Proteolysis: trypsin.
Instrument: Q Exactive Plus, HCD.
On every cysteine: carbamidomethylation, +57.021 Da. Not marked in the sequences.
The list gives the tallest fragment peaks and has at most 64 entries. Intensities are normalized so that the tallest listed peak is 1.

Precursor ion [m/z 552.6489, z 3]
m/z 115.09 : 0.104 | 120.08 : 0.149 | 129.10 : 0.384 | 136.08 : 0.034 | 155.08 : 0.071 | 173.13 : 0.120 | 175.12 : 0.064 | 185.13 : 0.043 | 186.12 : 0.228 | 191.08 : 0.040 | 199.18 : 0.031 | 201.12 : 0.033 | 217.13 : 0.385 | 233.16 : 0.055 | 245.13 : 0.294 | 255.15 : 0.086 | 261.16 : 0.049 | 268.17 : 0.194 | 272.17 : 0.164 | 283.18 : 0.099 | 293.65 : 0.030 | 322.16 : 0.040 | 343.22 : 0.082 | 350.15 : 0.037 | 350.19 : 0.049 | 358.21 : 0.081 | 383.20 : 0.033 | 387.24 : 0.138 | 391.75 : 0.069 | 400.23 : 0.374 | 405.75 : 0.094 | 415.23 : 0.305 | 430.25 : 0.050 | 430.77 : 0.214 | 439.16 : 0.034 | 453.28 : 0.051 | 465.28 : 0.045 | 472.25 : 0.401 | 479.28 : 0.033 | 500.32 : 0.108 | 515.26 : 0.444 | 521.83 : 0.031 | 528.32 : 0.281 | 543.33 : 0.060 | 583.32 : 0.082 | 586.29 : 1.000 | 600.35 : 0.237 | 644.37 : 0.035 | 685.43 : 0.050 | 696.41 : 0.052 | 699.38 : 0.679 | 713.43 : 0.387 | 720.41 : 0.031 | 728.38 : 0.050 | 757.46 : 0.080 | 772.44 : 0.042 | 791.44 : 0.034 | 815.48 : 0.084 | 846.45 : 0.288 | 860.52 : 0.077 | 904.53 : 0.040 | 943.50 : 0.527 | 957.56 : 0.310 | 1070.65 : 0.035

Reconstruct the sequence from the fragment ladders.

Precursor m/z 552.6489, charge 3+, neutral mass 1654.925 Da.

y series read C-terminus first; origin at water plus a proton (19.018):
y1 175.12: +156.10 = R
y2 272.17: +97.05 = P
y3 400.23: +128.06 = Q
y4 515.26: +115.03 = D
y5 586.29: +71.03 = A
y6 699.38: +113.09 = L/I
y7 846.45: +147.07 = F
y8 943.50: +97.05 = P
How far from the last y ion to MH+? 712.43 = an open gap

b series read N-terminus first; origin at a proton (1.007):
b2 186.12: +185.11 = a mass that would fit G + K
b3 283.18: +97.06 = P
b5 453.28: +170.10 = a mass that would fit A + V, or G + L/I
b6 600.35: +147.07 = F
b7 713.43: +113.08 = L/I
b9 957.56: +244.13 = a mass that would fit F + P, or L/I + M
b10 1070.65: +113.09 = L/I

Sequence with mass gaps: <gap 185.11>P<gap 170.10>FLPFLADQPR. L stands for leucine or isoleucine, which have the same mass.

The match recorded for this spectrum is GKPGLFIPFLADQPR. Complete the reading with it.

The gap of 185.11 is GK, calculated 185.116.
The gap of 170.10 is GL, calculated 170.106.
Peptide mass: 1654.920 Da (calculated).

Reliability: 99%
Fragment annotation: 120.08 F immonium, 155.08 PG internal, 175.12 y1, 185.13 LA internal, 186.12 b2, 217.13 PF-CO internal, 233.16 LF-CO internal, 245.13 PF internal, 255.15 y2-NH3, 261.16 LF internal, 268.17 PGL internal, 272.17 y2, 283.18 b3, 293.65 y5²⁺, 350.19 y6²⁺, 358.21 FIP internal, 383.20 y3-NH3, 400.23 y3, 405.75 b8²⁺, 415.23 PGLF internal, 453.28 b5, 472.25 y8²⁺, 479.28 b9²⁺, 515.26 y4, 528.32 PGLFI internal, 583.32 b6-NH3, 586.29 y5, 600.35 b6, 696.41 b7-NH3, 699.38 y6, 713.43 b7, 791.44 y14-NH3²⁺, 846.45 y7, 943.50 y8, 957.56 b9, 1070.65 b10